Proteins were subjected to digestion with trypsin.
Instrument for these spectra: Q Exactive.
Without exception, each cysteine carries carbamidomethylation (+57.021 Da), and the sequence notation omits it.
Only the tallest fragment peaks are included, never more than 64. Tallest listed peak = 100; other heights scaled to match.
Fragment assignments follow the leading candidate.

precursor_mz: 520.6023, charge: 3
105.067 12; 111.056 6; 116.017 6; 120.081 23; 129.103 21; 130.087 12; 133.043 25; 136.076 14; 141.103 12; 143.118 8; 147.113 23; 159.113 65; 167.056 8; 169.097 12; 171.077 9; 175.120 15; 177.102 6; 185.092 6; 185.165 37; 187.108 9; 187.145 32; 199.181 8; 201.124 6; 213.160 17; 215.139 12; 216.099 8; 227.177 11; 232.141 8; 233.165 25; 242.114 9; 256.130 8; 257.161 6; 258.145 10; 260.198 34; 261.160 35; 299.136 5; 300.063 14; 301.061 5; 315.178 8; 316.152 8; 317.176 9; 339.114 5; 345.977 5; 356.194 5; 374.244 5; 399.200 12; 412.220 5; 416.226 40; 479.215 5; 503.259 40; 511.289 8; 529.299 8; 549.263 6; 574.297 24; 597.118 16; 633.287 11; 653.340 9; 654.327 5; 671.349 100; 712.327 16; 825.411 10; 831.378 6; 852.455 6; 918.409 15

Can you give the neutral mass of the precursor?
The expression (m/z − 1.00728) × 3 evaluates to 1558.785 Da.

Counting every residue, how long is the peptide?
Its length is 16 residues.

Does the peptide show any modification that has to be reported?
No modifications to list.

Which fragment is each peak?
immonium C(cam) (133.043) | y1 (175.120) | a2 (185.165) | b2 (213.160) | SAG internal (216.099) | y2 (232.141) | PSG internal (242.114) | PAS internal (256.130) | GIS internal (258.145) | y4-NH3 (399.200) | y4 (416.226) | y5 (503.259) | b6-H2O (511.289) | b6 (529.299) | y6 (574.297) | y7-H2O (653.340) | y7-NH3 (654.327) | y7 (671.349) | y8 (831.378) | y9 (918.409)

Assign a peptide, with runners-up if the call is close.
IVTSAGISCPASPSGR
Estimated confidence: almost certain

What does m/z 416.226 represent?
m/z 416.226, ion y4, the last 4 residues (PSGR), charge 1+.

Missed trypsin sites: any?
There are none.

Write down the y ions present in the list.
y1, y2, y4, y5, y6, y7, y8 and y9.